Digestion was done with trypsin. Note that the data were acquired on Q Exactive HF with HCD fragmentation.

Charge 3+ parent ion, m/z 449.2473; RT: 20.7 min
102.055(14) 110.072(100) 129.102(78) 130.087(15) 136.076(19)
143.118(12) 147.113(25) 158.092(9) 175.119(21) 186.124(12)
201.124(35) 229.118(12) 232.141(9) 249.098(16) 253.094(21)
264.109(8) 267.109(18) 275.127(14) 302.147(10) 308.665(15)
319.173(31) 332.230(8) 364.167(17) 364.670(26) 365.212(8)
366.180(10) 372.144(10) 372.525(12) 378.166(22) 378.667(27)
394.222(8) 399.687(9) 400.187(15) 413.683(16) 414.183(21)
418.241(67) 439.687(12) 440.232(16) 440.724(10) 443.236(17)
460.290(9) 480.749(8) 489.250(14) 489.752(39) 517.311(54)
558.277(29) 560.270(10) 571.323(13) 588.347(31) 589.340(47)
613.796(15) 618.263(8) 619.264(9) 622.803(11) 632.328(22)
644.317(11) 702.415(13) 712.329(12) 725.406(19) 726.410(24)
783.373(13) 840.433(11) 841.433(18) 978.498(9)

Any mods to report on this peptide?
The answer is no.

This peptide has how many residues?
11 residues.

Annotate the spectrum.
147.11 [y1 +K] | 332.23 [y3 +GK] | 460.29 [y4 +Q] | 702.42 [y6 +IE] | 394.22 [b3 +KQH] | 644.32 [b5 +SY] | 129.10 [y1-18] | 130.09 [y1-17] | 571.32 [y5-18] | 102.06 [immonium E] | 110.07 [immonium H] | 136.08 [immonium Y]

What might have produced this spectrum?
KQHSYIEQGKK - 99%

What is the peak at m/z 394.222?
Assignment for m/z 394.222: b3, i.e. the first 3 residues (KQH), charge 1+.